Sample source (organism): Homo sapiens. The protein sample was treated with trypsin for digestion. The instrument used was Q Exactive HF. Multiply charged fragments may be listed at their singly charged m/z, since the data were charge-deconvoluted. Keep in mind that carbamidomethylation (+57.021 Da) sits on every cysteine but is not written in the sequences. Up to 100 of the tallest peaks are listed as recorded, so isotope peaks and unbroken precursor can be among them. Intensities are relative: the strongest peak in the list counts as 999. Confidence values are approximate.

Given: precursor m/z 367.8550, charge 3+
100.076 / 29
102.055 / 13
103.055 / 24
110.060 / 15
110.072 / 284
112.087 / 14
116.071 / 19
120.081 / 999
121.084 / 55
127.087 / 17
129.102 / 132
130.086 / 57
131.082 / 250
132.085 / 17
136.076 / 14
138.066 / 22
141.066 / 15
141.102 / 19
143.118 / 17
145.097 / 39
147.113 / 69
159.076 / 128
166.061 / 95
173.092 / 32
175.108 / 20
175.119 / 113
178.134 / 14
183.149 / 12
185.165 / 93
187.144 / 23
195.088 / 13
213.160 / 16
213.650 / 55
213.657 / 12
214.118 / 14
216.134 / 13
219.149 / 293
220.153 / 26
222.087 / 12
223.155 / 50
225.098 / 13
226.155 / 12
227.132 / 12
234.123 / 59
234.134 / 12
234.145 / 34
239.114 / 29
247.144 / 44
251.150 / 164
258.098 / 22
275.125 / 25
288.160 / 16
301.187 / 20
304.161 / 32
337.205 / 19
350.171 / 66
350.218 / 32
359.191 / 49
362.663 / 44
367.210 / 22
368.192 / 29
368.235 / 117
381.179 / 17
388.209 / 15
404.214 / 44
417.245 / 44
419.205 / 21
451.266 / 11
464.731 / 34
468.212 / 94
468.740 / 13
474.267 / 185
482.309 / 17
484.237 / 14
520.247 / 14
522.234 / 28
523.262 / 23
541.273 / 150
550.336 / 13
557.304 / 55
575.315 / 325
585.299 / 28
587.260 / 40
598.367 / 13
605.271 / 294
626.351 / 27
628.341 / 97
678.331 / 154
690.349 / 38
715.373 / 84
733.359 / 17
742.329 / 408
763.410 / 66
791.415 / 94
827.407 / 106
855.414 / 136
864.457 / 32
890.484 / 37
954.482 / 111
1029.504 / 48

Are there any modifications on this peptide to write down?
Yes, it carries oxidation on M7.

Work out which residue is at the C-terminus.
Lysine, written K.

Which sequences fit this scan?
FVIHHSM(ox)SK
Confidence: almost certain, 99%

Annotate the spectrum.
147.113	y1
234.145	y2
381.179	y3
468.212	y4
605.271	y5
742.329	y6
855.414	y7
954.482	y8
247.144	b2
129.102	y1-H2O
130.086	y1-NH3
216.134	y2-H2O
404.214	y4-CH4SO
541.273	y5-CH4SO
587.260	y5-H2O
678.331	y6-CH4SO
362.663	y6-H2O++
791.415	y7-CH4SO
419.205	y7-H2O++
890.484	y8-CH4SO
468.740	y8-H2O++
219.149	a2
185.165	int. VI-CO
213.160	int. VI
223.155	int. IH-CO
225.098	int. HS
251.150	int. IH
275.125	int. HH
350.218	int. VIH
388.209	int. IHH
110.072	imm H
120.081	imm F
121.084	imm F isotope
220.153	a2 isotope

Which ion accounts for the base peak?
The ion imm F gives the peak at m/z 120.081; it corresponds to the immonium ion of phenylalanine.